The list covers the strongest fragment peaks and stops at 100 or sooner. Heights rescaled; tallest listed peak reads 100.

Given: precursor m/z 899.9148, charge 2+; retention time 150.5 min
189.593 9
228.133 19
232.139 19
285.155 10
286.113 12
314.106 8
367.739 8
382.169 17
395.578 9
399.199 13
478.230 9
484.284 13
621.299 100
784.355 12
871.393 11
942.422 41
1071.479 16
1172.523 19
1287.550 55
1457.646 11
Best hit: LNNGIDTEASYPYEGR - secure, 99%
Chemical formula: C77H115N21O29 | Calculated mass: 1797.8170 Da | Precursor mass error: -1.1 ppm | Share of listed intensity explained: 86% | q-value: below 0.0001 | Neutral mass: 1797.815 Da | Residues the ladder does not order: L1-N2, P12-E14, G15-R16
Labelled peaks: 228.133 = b2, 232.139 = y2, 285.155 = int. NGI, 286.113 = int. NNG, 382.169 = b4-NH3, 399.199 = b4, 621.299 = y5, 784.355 = y6, 871.393 = y7, 942.422 = y8, 1071.479 = y9, 1172.523 = y10, 1287.550 = y11, 1457.646 = y13

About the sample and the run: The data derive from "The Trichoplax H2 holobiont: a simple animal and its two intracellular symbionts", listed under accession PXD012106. Species: Trichoplax sp. H2. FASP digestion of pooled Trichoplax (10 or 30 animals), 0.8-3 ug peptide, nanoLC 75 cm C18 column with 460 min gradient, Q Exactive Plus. Recorded for this sample: material: whole animals. Protease: trypsin. Fragmentation was done with HCD.